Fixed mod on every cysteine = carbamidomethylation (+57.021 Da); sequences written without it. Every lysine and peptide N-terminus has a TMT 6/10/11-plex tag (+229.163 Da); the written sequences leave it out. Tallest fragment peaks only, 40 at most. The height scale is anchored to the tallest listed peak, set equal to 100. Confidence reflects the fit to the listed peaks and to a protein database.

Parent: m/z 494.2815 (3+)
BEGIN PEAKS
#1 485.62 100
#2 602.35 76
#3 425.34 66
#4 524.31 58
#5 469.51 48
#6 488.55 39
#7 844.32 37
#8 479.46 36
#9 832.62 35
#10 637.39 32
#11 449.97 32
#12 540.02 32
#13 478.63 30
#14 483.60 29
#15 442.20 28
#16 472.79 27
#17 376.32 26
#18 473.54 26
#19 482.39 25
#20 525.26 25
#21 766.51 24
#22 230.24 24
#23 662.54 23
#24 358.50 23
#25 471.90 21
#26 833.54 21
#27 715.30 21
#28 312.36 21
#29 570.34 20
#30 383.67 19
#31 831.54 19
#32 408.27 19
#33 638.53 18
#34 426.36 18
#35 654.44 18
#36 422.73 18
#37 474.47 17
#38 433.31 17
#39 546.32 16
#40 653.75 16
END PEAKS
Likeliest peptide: DQEIELVIHR
Confidence in the match: firm
Next best: none
Modified residues: only the fixed ones
Elemental formula: C62[13C]4H110N17[15N]O20
Precursor mass error: -1.5 ppm
Intensity explained: 44%
Bond coverage: 7 of 9
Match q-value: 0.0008
Neutral mass: 1479.823 Da
Residues the ladder does not order: D1-E3
Interpreted peaks: [(312.36, "y2"), (383.67, "y6 2+"), (408.27, "y3-NH3"), (422.73, "b5 2+"), (425.34, "y3"), (426.36, "y3 isotope"), (479.46, "b6 2+"), (488.55, "parent-H2O 3+"), (524.31, "y4"), (525.26, "y4 isotope"), (602.35, "b3"), (637.39, "y5"), (653.75, "b9 2+"), (715.30, "b4"), (766.51, "y6"), (844.32, "b5")]

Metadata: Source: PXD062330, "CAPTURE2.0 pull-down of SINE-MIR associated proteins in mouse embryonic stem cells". The sample is from Mus musculus. CAPTURE2.0 biotin pull-down eluates digested on S-Trap micro columns, TMTsixplex labelled and pooled; nanoLC on ACQUITY BEH C18 column coupled to Orbitrap Eclipse Tribrid, LC-MS/MS. Experimental condition: strain: embryonic stem cells; material: cells; extract: CAPTURE2.0 biotin pull-down (biotinylated dCas9 with MIR-targeting sgRNAs). Digest: trypsin. Mass spectrometer Orbitrap Eclipse, fragmentation CID. Low-resolution MS/MS; allow 0.5 m/z on fragment masses.